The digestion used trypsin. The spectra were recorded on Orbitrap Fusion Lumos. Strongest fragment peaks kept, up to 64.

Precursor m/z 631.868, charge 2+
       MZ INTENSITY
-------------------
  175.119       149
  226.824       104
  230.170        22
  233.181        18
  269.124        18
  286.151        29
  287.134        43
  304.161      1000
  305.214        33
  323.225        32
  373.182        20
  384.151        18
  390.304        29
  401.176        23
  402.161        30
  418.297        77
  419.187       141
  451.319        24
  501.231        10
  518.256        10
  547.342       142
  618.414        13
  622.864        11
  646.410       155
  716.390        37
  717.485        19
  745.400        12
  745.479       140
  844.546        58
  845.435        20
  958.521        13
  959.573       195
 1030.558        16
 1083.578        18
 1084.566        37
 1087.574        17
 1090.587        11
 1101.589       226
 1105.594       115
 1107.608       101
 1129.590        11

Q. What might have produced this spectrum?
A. (+304.21)-LEVVVN(+0.98)ER
Match confidence: 0.99

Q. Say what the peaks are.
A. 175.119 (y1), 304.161 (y2), 419.187 (y3), 518.256 (y4), 716.390 (y6), 845.435 (y7), 418.297 (b1), 547.342 (b2), 646.410 (b3), 745.479 (b4), 844.546 (b5), 959.573 (b6), 286.151 (y2-H2O), 287.134 (y2-NH3), 401.176 (y3-H2O), 402.161 (y3-NH3), 501.231 (y4-NH3), 390.304 (a1), 618.414 (a3), 717.485 (a4), 622.864 (p-H2O++), 305.214 (intact tag)

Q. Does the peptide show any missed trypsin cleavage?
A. Zero missed sites.

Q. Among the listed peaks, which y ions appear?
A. y1, y2, y3, y4, y6 and y7.

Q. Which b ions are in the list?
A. b1, b2, b3, b4, b5 and b6.